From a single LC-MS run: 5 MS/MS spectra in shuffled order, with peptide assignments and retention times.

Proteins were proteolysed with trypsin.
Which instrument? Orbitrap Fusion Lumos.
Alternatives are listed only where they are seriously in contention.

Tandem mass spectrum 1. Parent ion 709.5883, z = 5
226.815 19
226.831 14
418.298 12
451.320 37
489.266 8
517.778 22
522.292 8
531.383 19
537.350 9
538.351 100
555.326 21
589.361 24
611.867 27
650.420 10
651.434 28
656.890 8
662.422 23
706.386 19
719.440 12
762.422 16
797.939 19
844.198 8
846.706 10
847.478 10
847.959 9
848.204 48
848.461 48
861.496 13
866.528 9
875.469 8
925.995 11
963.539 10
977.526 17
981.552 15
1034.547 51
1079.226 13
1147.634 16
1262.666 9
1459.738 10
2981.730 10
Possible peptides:
  (tmtpro)-DAGEK(tmtpro)LWDAVTGQHDK(tmtpro)DDQAK(tmtpro)	0.99
Identified fragments:
226.815 19 none
226.831 14 none
418.298 12 none
451.320 37 y1
489.266 8 none
517.778 22 none
522.292 8 y8^3
531.383 19 none
537.350 9 none
538.351 100 none
555.326 21 b5^2
589.361 24 none
611.867 27 b6^2
650.420 10 y3
651.434 28 none
656.890 8 y6^2
662.422 23 none
706.386 19 b14^3
719.440 12 none
762.422 16 b8^2
797.939 19 b9^2
844.198 8 none
846.706 10 none
847.478 10 b10^2
847.959 9 none
848.204 48 none
848.461 48 none
861.496 13 none
866.528 9 none
875.469 8 y10^2
925.995 11 y11^2
963.539 10 none
977.526 17 none
981.552 15 none
1034.547 51 none
1079.226 13 none
1147.634 16 none
1262.666 9 none
1459.738 10 none
2981.730 10 none
RT (min): 74.0

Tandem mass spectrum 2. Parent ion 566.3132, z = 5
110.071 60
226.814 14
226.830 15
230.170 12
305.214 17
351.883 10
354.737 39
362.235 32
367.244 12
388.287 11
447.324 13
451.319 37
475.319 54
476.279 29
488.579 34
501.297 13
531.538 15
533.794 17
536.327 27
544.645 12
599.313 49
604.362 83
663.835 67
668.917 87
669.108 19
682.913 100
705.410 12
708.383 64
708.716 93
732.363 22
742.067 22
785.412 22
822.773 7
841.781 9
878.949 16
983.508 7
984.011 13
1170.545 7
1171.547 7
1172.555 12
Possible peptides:
  (tmtpro)-GLETPLRPPVHEMDNETRK(tmtpro)	0.99
Identified fragments:
110.071 60 immonium H
226.814 14 none
226.830 15 none
230.170 12 none
305.214 17 cleaved tag
351.883 10 none
354.737 39 y3^2
362.235 32 b1
367.244 12 internal-PLR
388.287 11 none
447.324 13 a2
451.319 37 y1
475.319 54 b2
476.279 29 y5^2
488.579 34 y9^3
501.297 13 b11^3
531.538 15 none
533.794 17 y6^2
536.327 27 b7^2
544.645 12 none
599.313 49 y7^2
604.362 83 b3
663.835 67 y8^2
668.917 87 none
669.108 19 none
682.913 100 b10^2
705.410 12 b4
708.383 64 y15^3
708.716 93 y15^3 isotope
732.363 22 y9^2
742.067 22 y16^3
785.412 22 none
822.773 7 y18^3
841.781 9 none
878.949 16 y12^2
983.508 7 none
984.011 13 none
1170.545 7 none
1171.547 7 none
1172.555 12 none
RT (min): 54.7

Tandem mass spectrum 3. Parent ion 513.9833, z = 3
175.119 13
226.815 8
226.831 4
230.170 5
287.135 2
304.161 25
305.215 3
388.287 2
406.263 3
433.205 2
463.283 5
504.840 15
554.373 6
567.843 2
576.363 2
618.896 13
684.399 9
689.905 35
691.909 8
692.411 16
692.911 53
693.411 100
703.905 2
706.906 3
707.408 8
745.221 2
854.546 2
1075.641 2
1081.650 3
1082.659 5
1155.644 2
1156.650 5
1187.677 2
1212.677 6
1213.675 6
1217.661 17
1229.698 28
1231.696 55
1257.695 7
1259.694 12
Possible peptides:
  (tmtpro)-TGLK(tmtpro)VEER	0.99
Identified fragments:
175.119 13 y1
226.815 8 none
226.831 4 none
230.170 5 none
287.135 2 y2-17
304.161 25 y2
305.215 3 cleaved tag
388.287 2 none
406.263 3 b1
433.205 2 y3
463.283 5 b2
504.840 15 b4^2
554.373 6 b5^2
567.843 2 y7^2
576.363 2 b3
618.896 13 b6^2
684.399 9 none
689.905 35 none
691.909 8 none
692.411 16 none
692.911 53 none
693.411 100 none
703.905 2 none
706.906 3 none
707.408 8 none
745.221 2 none
854.546 2 none
1075.641 2 none
1081.650 3 none
1082.659 5 none
1155.644 2 none
1156.650 5 none
1187.677 2 none
1212.677 6 none
1213.675 6 none
1217.661 17 none
1229.698 28 none
1231.696 55 none
1257.695 7 none
1259.694 12 none
RT (min): 43.5

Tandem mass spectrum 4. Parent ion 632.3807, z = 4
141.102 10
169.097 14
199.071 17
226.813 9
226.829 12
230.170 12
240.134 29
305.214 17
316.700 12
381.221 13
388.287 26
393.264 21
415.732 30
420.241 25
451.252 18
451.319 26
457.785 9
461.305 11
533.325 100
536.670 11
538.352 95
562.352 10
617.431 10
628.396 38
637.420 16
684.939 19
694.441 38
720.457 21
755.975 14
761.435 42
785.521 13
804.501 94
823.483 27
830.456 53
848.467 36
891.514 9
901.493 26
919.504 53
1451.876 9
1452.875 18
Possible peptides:
  (tmtpro)-DLVESAPAALK(tmtpro)EGVSK(tmtpro)	0.99
Identified fragments:
141.102 10 internal-AP-28
169.097 14 internal-AP
199.071 17 none
226.813 9 none
226.829 12 none
230.170 12 none
240.134 29 internal-APA
305.214 17 cleaved tag
316.700 12 none
381.221 13 none
388.287 26 none
393.264 21 none
415.732 30 none
420.241 25 b1
451.252 18 none
451.319 26 y1
457.785 9 none
461.305 11 none
533.325 100 b2
536.670 11 y10^3
538.352 95 y2
562.352 10 internal-K(tmtpro)E
617.431 10 internal-ALK(tmtpro)
628.396 38 y6^2
637.420 16 y3
684.939 19 y7^2
694.441 38 y4
720.457 21 y8^2
755.975 14 y9^2
761.435 42 b4
785.521 13 internal-PAALK(tmtpro)
804.501 94 y10^2
823.483 27 y5
830.456 53 b5-18
848.467 36 b5
891.514 9 a6
901.493 26 b6-18
919.504 53 b6
1451.876 9 none
1452.875 18 none
RT (min): 72.1

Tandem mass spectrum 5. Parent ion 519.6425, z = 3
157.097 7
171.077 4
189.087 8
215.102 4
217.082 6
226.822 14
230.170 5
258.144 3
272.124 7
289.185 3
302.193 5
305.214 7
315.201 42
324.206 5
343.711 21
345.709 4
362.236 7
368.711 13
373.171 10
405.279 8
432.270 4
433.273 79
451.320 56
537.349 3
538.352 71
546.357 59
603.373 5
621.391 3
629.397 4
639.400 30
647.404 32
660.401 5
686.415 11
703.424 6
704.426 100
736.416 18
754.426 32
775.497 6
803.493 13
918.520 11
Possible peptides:
  (tmtpro)-GAITGVDTSK(tmtpro)	0.99
Identified fragments:
157.097 7 internal-GV
171.077 4 internal-TS-18
189.087 8 internal-TS
215.102 4 internal-VD
217.082 6 internal-DT
226.822 14 none
230.170 5 none
258.144 3 internal-TGV
272.124 7 internal-GVD
289.185 3 none
302.193 5 none
305.214 7 cleaved tag
315.201 42 none
324.206 5 none
343.711 21 none
345.709 4 none
362.236 7 b1
368.711 13 y4-18^2
373.171 10 internal-TGVD
405.279 8 a2
432.270 4 none
433.273 79 b2
451.320 56 y1
537.349 3 none
538.352 71 y2
546.357 59 b3
603.373 5 none
621.391 3 y3-18
629.397 4 b4-18
639.400 30 y3
647.404 32 b4
660.401 5 none
686.415 11 b5-18
703.424 6 none
704.426 100 b5
736.416 18 y4-18
754.426 32 y4
775.497 6 a6
803.493 13 b6
918.520 11 b7
RT (min): 50.8